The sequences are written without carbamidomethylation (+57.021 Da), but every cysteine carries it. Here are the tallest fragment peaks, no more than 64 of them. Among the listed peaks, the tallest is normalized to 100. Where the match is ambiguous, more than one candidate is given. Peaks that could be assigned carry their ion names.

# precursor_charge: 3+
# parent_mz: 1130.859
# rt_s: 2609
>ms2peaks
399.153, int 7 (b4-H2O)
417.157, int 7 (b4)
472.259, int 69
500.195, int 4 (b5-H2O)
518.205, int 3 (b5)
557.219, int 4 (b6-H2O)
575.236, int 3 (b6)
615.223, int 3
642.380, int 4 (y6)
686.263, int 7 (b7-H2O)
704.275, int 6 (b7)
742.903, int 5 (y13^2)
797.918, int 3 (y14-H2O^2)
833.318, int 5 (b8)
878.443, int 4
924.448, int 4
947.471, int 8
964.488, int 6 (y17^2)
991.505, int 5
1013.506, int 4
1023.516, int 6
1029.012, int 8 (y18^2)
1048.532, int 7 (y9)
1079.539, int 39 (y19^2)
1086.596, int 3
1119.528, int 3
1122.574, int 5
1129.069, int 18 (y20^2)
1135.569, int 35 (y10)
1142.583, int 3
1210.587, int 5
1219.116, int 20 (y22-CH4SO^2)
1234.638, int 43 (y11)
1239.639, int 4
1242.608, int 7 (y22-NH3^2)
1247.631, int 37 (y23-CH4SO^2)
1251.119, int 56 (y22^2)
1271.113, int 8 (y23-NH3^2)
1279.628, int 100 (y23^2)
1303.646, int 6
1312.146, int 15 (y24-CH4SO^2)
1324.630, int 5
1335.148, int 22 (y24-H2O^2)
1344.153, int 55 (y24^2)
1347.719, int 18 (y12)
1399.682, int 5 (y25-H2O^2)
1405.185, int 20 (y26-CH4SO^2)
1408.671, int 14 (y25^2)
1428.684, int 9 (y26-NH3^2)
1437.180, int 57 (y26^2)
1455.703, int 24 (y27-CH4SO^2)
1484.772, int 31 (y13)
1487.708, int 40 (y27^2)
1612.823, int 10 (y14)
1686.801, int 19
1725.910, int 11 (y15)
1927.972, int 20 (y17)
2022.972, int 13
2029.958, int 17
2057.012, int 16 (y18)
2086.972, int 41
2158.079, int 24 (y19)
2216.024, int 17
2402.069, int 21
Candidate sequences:
1) AESETGEEGPM(+15.99)VTESDIQHIVSSW(+31.99)TGIPVEK [85%]
Chemical formula: C143H224N36O57S; Cleavages seen: 18 of 30; Source protein: Chaperone protein ClpC1, chloroplastic (CLPC1, Q9FI56); Position in protein: 560-590; Species: Arabidopsis thaliana; Measured neutral mass: 3389.555 Da; Order taken from the database: A1-E4, P10-M11, S15-D16, S23-T25, G26-K31

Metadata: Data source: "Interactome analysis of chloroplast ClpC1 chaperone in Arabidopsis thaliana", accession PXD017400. Organism of origin: Arabidopsis thaliana. Conditions of this sample: material: rosette leaf, StrepTactin affinity eluate. Digested with trypsin. Recorded on Q Exactive.